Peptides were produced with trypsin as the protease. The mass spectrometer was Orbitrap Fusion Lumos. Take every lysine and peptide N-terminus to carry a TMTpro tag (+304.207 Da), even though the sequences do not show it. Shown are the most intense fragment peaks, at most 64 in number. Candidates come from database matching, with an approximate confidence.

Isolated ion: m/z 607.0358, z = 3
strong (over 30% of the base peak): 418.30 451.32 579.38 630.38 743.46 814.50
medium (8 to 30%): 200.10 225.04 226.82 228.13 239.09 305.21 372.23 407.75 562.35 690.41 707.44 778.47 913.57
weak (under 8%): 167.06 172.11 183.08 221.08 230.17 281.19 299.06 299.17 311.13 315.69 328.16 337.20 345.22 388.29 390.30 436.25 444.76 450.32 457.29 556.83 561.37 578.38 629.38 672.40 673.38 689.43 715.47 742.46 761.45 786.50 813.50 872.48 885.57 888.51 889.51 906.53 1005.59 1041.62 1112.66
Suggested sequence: LPDLAVQAQQK
Confidence: confident
Elemental formula: C69[13C]14H141N17[15N]4O23 | Calculated monoisotopic mass: 1818.0860 Da | Cleavages seen: 9 of 10 | Neutral mass: 1818.086 Da | Residues whose order the peaks leave open: P2-D3
Marked peaks:
b5: 814.50
b3: 630.38
y1: 451.32
b1: 418.30
b4: 743.46
y2: 579.38
y4: 778.47
b6: 913.57
y3: 707.44
y2-NH3: 562.35
y3-NH3: 690.41
internal VQ: 228.13
cleaved tag: 305.21
internal QA: 200.10
a1: 390.30
y5-NH3: 889.51
y5: 906.53
y4-NH3: 761.45
a5: 786.50
y3-H2O: 689.43
internal AVQ: 299.17
y2-H2O: 561.37
internal QAQ: 328.16
b7: 1041.62
a4: 715.47
internal QA-CO: 172.11
a6: 885.57
b8: 1112.66